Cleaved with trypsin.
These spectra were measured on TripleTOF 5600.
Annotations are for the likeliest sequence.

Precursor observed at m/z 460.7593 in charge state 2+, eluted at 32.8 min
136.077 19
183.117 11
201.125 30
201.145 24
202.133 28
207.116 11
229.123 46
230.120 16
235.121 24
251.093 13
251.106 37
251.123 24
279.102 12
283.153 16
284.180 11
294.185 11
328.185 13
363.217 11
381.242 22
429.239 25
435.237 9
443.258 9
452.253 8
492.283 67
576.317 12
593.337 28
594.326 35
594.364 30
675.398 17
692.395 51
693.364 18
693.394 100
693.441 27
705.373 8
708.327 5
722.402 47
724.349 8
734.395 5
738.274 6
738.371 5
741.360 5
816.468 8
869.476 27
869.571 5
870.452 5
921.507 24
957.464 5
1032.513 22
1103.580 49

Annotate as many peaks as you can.
y2 +FK (294.185), y4 +PT (492.283), y5 +T (593.337), y6 +V (692.395), b2 +DL (229.123), b3 +V (328.185), b4 +T (429.239), y5-NH3 (576.317), y6-NH3 (675.398), a2 (201.125), precursor-NH3 2+ (452.253)

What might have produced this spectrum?
#1 DLVTPTFK 98%

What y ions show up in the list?
y2, y4, y5 and y6.